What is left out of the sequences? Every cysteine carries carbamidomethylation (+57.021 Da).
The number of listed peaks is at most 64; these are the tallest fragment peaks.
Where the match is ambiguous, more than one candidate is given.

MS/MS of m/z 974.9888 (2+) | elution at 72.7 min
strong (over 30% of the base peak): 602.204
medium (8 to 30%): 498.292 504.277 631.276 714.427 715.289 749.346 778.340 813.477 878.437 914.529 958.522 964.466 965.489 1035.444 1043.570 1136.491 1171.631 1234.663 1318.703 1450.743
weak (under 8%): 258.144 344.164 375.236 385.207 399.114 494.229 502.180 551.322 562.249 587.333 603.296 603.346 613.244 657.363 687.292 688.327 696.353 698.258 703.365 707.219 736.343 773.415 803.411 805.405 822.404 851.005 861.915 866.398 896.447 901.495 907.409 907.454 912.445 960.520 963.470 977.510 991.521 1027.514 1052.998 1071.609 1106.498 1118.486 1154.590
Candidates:
#1 (+26)-M(ox)IGTDAFQETPIVEVTR, 85%
Theoretical neutral mass: 1947.9612 Da; Mass error: +1.0 ppm; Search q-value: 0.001; Neutral mass: 1947.963 Da; Stretches of unproven order: M1-G3, T4-A6, P11-I12, V15-R17
Annotation: 344.164 b3; 375.236 y3; 504.277 y4; 603.346 y5; 631.276 b6; 778.340 b7; 803.411 y14++; 813.477 y7; 914.529 y8; 1035.444 b9; 1043.570 y9; 1118.486 b10-H2O; 1136.491 b10; 1171.631 y10; 1318.703 y11

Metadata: Organism of origin: Arabidopsis thaliana. Sample details: extract: IgG bead affinity purification, in-gel tryptic digest. The digest was prepared with trypsin. MS/MS acquired on maXis.